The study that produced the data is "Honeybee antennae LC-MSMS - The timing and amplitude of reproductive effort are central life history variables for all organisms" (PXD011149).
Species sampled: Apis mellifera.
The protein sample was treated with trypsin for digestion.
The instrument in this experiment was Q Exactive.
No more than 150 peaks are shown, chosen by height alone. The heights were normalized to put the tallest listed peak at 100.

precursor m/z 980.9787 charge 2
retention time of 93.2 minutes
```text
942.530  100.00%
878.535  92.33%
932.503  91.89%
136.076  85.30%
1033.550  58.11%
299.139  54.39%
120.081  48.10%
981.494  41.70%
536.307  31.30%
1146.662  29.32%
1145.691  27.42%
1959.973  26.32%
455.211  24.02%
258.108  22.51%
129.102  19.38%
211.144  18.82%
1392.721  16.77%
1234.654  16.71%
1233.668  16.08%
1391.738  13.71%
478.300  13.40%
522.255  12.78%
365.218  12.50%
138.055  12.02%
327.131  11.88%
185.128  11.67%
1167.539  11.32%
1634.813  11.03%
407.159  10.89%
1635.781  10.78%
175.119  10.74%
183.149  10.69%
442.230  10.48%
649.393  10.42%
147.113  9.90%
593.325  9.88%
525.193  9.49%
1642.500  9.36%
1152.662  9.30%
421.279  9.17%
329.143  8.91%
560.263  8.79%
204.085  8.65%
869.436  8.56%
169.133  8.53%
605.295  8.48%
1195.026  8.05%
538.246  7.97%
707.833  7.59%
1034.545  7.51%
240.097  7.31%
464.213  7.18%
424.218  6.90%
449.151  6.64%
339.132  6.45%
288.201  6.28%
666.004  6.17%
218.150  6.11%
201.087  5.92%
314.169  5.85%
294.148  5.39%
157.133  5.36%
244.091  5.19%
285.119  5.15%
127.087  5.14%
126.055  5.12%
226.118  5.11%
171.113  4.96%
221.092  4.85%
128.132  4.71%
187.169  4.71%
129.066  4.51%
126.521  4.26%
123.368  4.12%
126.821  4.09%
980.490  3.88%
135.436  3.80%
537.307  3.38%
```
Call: YYGGESASITPLEDLFAK
P(correct): 99%
Runners-up: n/a
Modified residues: none | Elemental formula: C90H133N19O30 | Calculated monoisotopic mass: 1959.9466 Da | Error: -1.9 ppm | Explained intensity: 39% | Protein: Rab GDP dissociation inhibitor (411765, A0A7M7R9B8) | Order not fixed by the main ion series: G3-E5, S6-A7, S8-I9, P11-E13
Interpreted peaks:
  147.113 y1 +K
  218.150 y2 +A
  365.218 y3 +F
  478.300 y4 +L
  593.325 y5 +D
  932.503 y8 +PLE
  1033.550 y9 +T
  1233.668 y11 +SI
  1391.738 y13 +SA
  1634.813 y16 +GGE
  327.131 b2 +YY
  129.102 y1-H2O
  299.139 a2
  244.091 int. GGE
  455.211 int. PLED
  120.081 Imm-F
  136.076 Imm-Y
  1034.545 y9 M+1